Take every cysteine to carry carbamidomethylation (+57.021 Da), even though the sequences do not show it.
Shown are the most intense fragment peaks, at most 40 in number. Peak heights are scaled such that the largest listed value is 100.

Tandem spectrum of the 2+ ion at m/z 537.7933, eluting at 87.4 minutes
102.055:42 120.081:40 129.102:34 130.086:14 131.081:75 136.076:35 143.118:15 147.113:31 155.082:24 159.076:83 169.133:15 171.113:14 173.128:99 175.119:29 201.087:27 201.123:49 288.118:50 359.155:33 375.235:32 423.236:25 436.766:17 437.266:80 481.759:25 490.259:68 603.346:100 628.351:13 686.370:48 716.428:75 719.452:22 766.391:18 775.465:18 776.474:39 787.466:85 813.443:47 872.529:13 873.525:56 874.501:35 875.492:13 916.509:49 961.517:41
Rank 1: SAEALLDSLR [confident]
Modifications: none | Formula: C45H79N13O17 | Precursor mass error: +0.3 ppm | Explained intensity: 55% | Backbone bonds with an ion: 7 of 9 | Stretches of unproven order: S1-A2, S8-L9
Fragment annotation: [(102.055, "immonium E"), (131.081, "a2"), (159.076, "b2"), (173.128, "internal SL-CO"), (175.119, "y1"), (201.087, "internal AE"), (201.123, "internal SL"), (288.118, "b3"), (359.155, "b4"), (375.235, "y3"), (490.259, "y4"), (603.346, "y5"), (716.428, "y6"), (787.466, "y7"), (916.509, "y8")]

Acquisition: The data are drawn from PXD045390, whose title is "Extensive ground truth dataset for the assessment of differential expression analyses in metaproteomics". Proteins were digested with trypsin. Spectra from Orbitrap Exploris 480, fragmentation method HCD.